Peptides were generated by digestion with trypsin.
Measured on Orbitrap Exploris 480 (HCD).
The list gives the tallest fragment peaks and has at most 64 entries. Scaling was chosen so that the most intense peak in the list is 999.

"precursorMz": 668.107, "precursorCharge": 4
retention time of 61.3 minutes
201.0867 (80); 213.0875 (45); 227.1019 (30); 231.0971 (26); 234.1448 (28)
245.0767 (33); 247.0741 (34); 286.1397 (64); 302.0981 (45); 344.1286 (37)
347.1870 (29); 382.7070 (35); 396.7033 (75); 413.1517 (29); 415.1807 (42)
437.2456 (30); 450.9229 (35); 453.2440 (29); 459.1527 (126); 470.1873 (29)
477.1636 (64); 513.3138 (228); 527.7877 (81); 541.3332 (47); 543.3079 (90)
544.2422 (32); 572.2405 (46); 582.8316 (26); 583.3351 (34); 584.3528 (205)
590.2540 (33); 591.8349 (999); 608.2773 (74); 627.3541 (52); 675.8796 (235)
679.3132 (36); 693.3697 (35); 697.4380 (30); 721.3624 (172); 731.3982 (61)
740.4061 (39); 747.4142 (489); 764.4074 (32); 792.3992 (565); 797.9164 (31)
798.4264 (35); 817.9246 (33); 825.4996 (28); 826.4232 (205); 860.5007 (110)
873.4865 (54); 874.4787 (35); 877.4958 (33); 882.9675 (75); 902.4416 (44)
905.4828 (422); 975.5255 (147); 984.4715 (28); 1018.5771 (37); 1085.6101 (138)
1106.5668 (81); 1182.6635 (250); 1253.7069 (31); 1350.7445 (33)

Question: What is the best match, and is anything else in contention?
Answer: ALGHDGGIAIIGDEPAPPYQRPPLSK (prob. 99%)

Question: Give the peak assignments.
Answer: 591.8349: y10²⁺ | 792.3992: b9 | 905.4828: b10 | 1182.6635: y10 | 675.8796: y12²⁺ | 826.4232: y15²⁺ | 721.3624: b8 | 1085.6101: y9 | 543.3079: y9²⁺ | 396.7033: b9²⁺ | 882.9675: y16²⁺ | 608.2773: b7 | 286.1397: internal IGD | 731.3982: y13-H2O²⁺ | 627.3541: y11²⁺ | 541.3332: y5 | 302.0981: internal GDE | 415.1807: internal IGDE | 740.4061: y13²⁺ | 1018.5771: b11 | 450.9229: y12³⁺ | 693.3697: a8 | 583.3351: y10-H2O²⁺+i | 245.0767: internal DE | 1350.7445: y12 | 764.4074: y22³⁺ | 1253.7069: y11 | 797.9164: y14²⁺ | 697.4380: y6 | 227.1019: internal EP | 453.2440: b10²⁺ | 234.1448: y2 | 825.4996: y7 | 582.8316: y10-H2O²⁺

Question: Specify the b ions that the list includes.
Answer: b7, b8, b9, b10 and b11.

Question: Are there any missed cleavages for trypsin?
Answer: No missed sites.

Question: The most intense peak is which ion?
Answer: At m/z 591.8349 the ion is y10²⁺, which denotes the last 10 residues (PPYQRPPLSK), charge 2+.